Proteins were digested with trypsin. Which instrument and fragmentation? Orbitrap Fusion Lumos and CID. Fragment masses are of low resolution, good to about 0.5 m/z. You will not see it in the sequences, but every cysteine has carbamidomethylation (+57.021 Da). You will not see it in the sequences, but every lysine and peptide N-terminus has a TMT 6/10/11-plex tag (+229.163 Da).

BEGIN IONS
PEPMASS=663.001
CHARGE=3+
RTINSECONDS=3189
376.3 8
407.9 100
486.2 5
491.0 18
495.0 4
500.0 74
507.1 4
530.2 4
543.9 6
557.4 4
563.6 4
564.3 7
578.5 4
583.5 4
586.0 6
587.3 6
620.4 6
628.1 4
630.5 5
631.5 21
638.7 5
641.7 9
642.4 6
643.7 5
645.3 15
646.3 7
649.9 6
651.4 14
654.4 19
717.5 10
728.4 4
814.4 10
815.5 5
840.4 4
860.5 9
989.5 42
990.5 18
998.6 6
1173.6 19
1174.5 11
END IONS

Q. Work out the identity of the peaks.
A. 376.3 [y1]; 407.9 [y5(2+)]; 491.0 [y7-H2O(2+)]; 500.0 [y7(2+)]; 543.9 [b8(2+)]; 564.3 [y8(2+)]; 587.3 [b9(2+)]; 620.4 [y3]; 630.5 [b4]; 717.5 [y4]; 814.4 [y5]; 815.5 [y5+i]; 860.5 [b6]; 989.5 [b7]; 990.5 [b7+i]; 998.6 [y7]; 1173.6 [b9]; 1174.5 [b9+i]

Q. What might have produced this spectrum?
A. GLDDTEEPSPPEDK
Certainty: 99%

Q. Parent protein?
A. Serine/threonine-protein kinase D3 (PRKD3, O94806), residues 356 to 369.